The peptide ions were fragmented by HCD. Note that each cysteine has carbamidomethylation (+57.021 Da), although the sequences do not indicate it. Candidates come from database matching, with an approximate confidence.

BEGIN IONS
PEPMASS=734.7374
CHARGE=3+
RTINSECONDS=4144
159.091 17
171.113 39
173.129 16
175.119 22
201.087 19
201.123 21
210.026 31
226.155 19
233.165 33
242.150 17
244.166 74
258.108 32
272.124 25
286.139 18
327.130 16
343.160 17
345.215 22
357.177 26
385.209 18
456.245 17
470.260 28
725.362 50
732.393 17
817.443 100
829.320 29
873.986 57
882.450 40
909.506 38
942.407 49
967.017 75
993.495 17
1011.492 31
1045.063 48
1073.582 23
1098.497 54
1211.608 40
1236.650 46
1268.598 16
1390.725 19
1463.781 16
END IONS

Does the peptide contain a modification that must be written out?
None to report.

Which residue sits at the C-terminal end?
Lysine, written K.

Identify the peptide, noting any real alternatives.
LGVDALGLNIYEKDDKLTPK (near certain)

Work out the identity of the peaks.
- b(2), 171.113
- y(2)-H2O, 226.155
- internal ALG, 242.150
- y(2), 244.166
- internal GVD, 272.124
- internal VDA, 286.139
- internal GVDA, 343.160
- y(3), 345.215
- internal DALG, 357.177
- b(4), 385.209
- b(5), 456.245
- y(12) 2+, 732.393
- y(14) 2+, 817.443
- y(15) 2+, 873.986
- y(16) 2+, 909.506
- y(17) 2+, 967.017
- y(19) 2+, 1045.063
- y(9), 1073.582
- y(10), 1236.650
- y(12), 1463.781

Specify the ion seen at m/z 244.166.
m/z 244.166 = y(2); the last 2 residues (PK), charge 1+.

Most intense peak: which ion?
mz=817.443; ion=y(14) 2+; description=the last 14 residues (GLNIYEKDDKLTPK), charge 2+

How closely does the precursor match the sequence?
The deviation from the calculated m/z of 734.7387 is -1.8 ppm.